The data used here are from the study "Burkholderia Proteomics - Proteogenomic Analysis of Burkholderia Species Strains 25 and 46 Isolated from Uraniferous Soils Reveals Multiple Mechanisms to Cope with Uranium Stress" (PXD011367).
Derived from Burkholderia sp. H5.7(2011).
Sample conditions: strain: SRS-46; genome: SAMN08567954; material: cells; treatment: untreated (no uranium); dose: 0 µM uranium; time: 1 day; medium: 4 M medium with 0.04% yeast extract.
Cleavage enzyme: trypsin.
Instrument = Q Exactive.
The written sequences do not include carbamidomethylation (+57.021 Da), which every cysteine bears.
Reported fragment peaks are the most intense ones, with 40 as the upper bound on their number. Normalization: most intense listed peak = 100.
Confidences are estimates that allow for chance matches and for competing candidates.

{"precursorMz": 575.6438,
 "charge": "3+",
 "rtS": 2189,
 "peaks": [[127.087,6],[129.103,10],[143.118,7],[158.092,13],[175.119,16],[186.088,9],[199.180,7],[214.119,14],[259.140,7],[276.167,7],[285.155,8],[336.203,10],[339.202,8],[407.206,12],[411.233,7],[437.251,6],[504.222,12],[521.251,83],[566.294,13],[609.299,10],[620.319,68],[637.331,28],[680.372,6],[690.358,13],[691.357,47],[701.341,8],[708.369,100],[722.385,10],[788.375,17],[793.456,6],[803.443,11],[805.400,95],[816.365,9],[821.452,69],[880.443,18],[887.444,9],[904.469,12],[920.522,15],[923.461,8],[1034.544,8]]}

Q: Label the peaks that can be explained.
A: 158.092 y(1)-NH3, 175.119 y(1), 186.088 NA internal, 214.119 VN internal, 259.140 y(2)-NH3, 276.167 y(2), 285.155 VNA internal, 336.203 b(3), 407.206 y(3), 411.233 b(8)(2+), 437.251 b(4), 504.222 y(4)-NH3, 521.251 y(4), 566.294 b(5), 620.319 y(5), 637.331 b(6), 680.372 a(7), 690.358 b(7)-H2O, 691.357 y(6), 708.369 b(7), 788.375 y(7)-NH3, 793.456 a(8), 803.443 b(8)-H2O, 805.400 y(7), 821.452 b(8), 887.444 y(8)-NH3, 904.469 y(8), 920.522 b(9)

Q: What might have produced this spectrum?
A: VVHTEAALVNAVNMTR - 0.99

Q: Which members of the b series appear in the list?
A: b3, b4, b5, b6, b7, b8 and b9.

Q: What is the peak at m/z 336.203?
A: Peak at m/z 336.203, assigned b(3): the first 3 residues (VVH), charge 1+.

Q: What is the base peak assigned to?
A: m/z 708.369 corresponds to b(7), i.e. the first 7 residues (VVHTEAA), charge 1+.